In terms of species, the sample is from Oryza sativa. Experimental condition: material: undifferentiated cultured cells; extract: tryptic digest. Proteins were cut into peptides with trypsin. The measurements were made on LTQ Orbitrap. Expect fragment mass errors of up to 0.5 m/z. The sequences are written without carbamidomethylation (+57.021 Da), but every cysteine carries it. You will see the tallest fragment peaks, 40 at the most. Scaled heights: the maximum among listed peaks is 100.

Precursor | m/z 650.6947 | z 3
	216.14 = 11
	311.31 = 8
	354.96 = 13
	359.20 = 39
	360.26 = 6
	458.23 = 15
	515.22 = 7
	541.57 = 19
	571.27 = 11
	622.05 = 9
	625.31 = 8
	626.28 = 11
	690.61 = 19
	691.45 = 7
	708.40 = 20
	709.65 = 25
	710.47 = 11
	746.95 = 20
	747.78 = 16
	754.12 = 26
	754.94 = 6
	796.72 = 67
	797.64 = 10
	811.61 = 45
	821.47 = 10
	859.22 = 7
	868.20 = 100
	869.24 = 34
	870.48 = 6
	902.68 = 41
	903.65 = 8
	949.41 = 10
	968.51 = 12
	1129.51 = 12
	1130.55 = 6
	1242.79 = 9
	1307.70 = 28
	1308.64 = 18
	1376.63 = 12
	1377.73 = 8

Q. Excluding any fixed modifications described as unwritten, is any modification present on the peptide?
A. No, there is none to report.

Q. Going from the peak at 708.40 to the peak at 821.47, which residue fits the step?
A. A gap of 113.07 fits leucine or isoleucine (L/I), residue mass 113.08.

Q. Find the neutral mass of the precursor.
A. 1949.062 Da, found by subtracting 1.00728 from the m/z and multiplying the difference by 3.

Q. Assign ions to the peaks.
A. 216.14 is b2, 311.31 is b3-H2O, 354.96 is y6 2+, 359.20 is y3, 360.26 is y3 M+1, 458.23 is y4, 515.22 is b5, 541.57 is y9 2+ or y14 3+, 571.27 is y5, 622.05 is b11 2+, 625.31 is b6-H2O, 626.28 is b6-NH3, 690.61 is b12 2+, 708.40 is y6, 746.95 is b13 2+, 754.12 is y13 2+, 796.72 is b14 2+, 811.61 is y14 2+, 821.47 is y7, 868.20 is y15 2+, 902.68 is b16 2+, 968.51 is y8, 1129.51 is b10, 1130.55 is b10 M+1, 1242.79 is b11, 1307.70 is y11, 1308.64 is y11 M+1

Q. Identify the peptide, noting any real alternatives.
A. SKLDAQPELFIHIVPDK, 0.99